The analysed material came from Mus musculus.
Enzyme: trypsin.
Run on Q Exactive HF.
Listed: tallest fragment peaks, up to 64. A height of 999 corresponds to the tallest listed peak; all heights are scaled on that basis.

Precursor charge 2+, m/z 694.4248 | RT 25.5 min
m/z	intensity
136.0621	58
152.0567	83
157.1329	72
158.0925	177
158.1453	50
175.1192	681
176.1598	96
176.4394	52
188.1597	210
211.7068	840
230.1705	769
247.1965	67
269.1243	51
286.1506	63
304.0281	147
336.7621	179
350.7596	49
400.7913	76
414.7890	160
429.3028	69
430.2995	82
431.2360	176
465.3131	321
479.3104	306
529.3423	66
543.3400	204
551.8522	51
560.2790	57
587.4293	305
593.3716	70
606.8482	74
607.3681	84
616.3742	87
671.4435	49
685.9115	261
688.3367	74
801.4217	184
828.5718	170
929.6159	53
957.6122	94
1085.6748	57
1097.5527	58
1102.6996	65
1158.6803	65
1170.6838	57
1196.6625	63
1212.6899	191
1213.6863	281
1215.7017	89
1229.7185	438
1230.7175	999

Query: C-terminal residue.
Arginine, written R.

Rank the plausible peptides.
(tmt)-K(tmt)LQEQQR (confidence 99%)

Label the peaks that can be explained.
158.0925  y1-NH3
175.1192  y1
230.1705  whole tag
286.1506  y2-NH3
431.2360  y3
479.3104  b4^2+
543.3400  b5^2+
560.2790  y4
587.4293  b1
607.3681  b6^2+
685.9115  prec-NH3^2+
688.3367  y5
801.4217  y6
828.5718  b3
929.6159  a4
957.6122  b4
1085.6748  b5

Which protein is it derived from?
Nucleobindin-1 (Nucb1, Q02819), residues 204 to 210.

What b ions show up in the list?
b1, b3, b4, b5 and b6.

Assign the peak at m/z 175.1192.
The peak at m/z 175.1192 is y1: the last residue (R), charge 1+.